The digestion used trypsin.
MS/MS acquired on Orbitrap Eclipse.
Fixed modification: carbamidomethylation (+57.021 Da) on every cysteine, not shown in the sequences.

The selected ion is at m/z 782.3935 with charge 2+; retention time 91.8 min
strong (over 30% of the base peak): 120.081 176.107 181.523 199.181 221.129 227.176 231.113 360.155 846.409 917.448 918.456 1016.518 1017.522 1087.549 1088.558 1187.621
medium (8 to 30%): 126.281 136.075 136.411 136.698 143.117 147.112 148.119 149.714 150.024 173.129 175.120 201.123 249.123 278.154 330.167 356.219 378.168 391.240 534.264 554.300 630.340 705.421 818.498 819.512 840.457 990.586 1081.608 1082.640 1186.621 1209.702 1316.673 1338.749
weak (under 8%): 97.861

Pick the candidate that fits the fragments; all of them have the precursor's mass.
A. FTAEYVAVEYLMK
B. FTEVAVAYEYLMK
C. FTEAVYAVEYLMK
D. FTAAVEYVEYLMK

B.

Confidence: very high
Labelled peaks:
m/z 120.081: imm. F
m/z 136.075: imm. Y
m/z 147.112: y1
m/z 221.129: a2
m/z 231.113: b2-H2O
m/z 249.123: b2
m/z 278.154: y2
m/z 330.167: TEV internal
m/z 360.155: b3-H2O
m/z 378.168: b3
m/z 391.240: y3
m/z 554.300: y4
m/z 846.409: y6
m/z 917.448: y7
m/z 1016.518: y8
m/z 1017.522: y8 13C
m/z 1087.549: y9
m/z 1186.621: y10